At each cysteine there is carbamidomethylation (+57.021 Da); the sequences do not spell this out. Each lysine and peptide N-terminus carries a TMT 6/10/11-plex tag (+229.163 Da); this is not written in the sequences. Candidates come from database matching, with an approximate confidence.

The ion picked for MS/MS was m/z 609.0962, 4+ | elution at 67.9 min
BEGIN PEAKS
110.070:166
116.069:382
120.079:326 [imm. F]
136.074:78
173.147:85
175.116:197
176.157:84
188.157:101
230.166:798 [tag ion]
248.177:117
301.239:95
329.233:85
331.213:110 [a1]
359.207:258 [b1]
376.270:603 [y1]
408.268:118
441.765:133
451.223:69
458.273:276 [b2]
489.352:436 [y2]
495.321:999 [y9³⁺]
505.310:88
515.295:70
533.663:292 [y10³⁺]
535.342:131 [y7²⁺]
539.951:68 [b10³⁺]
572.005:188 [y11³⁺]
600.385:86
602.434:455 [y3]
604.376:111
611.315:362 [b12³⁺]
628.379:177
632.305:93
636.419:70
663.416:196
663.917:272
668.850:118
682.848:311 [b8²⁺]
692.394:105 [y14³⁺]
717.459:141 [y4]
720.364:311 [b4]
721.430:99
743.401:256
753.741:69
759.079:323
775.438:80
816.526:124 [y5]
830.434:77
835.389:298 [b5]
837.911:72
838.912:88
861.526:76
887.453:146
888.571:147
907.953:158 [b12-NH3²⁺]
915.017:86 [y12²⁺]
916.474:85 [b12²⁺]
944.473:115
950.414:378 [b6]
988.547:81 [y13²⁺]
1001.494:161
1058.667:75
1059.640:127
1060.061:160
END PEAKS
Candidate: EVFDN(+0.98)DGKPRVDILK, 0.98
Modified residues: deamidation on N5
Calculated mass: 2432.3884 Da
Precursor mass error: -13.4 ppm
Explained intensity: 59%
Cleavages seen: 12 of 14
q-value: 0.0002
Order taken from the database: G7-K8, P9-R10

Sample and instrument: The sample originates from Mus musculus. Recorded for this sample: run type: fraction series; material: striatum; mixed conditions: vehicle + L-dopa and sitagliptin + L-dopa; fraction: fraction 01. Digest: trypsin. Acquisition: HCD on Orbitrap Exploris 240.